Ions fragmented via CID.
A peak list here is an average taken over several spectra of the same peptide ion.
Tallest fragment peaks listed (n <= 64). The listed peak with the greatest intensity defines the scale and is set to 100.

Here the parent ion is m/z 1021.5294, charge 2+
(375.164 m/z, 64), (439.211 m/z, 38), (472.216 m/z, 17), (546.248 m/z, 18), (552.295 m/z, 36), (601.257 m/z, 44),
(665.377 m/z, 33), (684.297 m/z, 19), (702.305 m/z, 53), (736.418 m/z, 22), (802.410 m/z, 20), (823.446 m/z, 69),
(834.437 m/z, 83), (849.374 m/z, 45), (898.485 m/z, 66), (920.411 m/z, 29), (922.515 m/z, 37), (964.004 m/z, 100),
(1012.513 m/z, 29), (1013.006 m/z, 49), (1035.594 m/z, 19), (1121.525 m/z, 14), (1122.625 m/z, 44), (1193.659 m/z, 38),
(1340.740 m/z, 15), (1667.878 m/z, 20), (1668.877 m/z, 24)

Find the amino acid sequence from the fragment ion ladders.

The precursor ion at m/z 1021.5294 carries charge 2+, so its neutral mass is 2041.044 Da.

The y series is read from the C-terminus and starts from water plus a proton (19.018):
y 439.211: +420.193 = a gap of unknown composition
y 552.295: +113.084 = L/I
y 665.377: +113.082 = L/I
y 736.418: +71.041 = A
y 823.446: +87.028 = S
y 922.515: +99.069 = V
y 1035.594: +113.079 = L/I
y 1122.625: +87.031 = S
y 1193.659: +71.034 = A
y 1340.740: +147.081 = F
y 1667.878: +327.138 = a gap of unknown composition
From the final y ion to the whole peptide (MH+): 374.17 = a gap of unknown composition

Starting from a proton (1.007), the b series reads from the N-terminus:
b 375.164: +374.157 = a gap of unknown composition
b 472.216: +97.052 = P
b 601.257: +129.041 = E
b 702.305: +101.048 = T
b 849.374: +147.069 = F
b 920.411: +71.037 = A

Partial sequence: (374.157 Da)PETFASLVSALL(420.193 Da). Any L could be I.

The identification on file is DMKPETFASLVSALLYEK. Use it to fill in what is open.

DMK weighs 374.162, for the gap of 374.157.
YEK weighs 420.201, for the gap of 420.193.
Peptide mass: 2041.044 Da (calculated).

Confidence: 0.99
Explained peaks: 375.164 is b3, 439.211 is y3, 472.216 is b4, 546.248 is internal PETFA, 552.295 is y4, 601.257 is b5, 665.377 is y5, 684.297 is b6-H2O, 702.305 is b6, 736.418 is y6, 802.410 is b15^2, 823.446 is y7, 834.437 is y15^2, 849.374 is b7, 898.485 is y16^2, 920.411 is b8, 922.515 is y8, 964.004 is y17^2, 1012.513 is parent-H2O^2, 1013.006 is parent-NH3^2, 1035.594 is y9, 1122.625 is y10, 1193.659 is y11, 1340.740 is y12, 1667.878 is y15, 1668.877 is y15 isotope